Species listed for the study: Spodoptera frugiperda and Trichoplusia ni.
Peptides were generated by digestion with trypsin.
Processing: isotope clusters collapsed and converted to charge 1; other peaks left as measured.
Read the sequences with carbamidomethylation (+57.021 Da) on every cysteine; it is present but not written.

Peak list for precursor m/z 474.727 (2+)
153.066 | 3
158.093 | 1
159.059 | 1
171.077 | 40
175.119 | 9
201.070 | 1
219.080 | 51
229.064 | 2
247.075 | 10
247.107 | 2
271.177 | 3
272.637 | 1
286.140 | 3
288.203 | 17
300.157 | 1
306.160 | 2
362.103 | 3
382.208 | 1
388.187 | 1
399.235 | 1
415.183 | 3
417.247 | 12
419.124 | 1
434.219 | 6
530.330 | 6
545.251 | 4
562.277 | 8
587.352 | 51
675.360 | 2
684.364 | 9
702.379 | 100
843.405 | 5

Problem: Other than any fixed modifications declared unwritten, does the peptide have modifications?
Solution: No modifications to list.

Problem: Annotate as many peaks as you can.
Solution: 175.119 -> y1 +R; 288.203 -> y2 +I; 417.247 -> y3 +E; 530.330 -> y4 +L; 587.352 -> y5 +G; 702.379 -> y6 +D; 247.075 -> b2 +DM; 362.103 -> b3 +D; 419.124 -> b4 +G; 158.093 -> y1-NH3; 271.177 -> y2-NH3; 399.235 -> y3-H2O; 684.364 -> y6-H2O; 229.064 -> b2-H2O; 219.080 -> a2; 286.140 -> int DGL; 300.157 -> int GLE; 415.183 -> int DGLE

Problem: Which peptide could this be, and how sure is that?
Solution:
#1 DMDGLEIR, probability 0.99

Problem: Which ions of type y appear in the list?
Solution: y1, y2, y3, y4, y5 and y6.

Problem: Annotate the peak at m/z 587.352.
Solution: m/z 587.352 is due to y5, that is, the last 5 residues (GLEIR), charge 1+.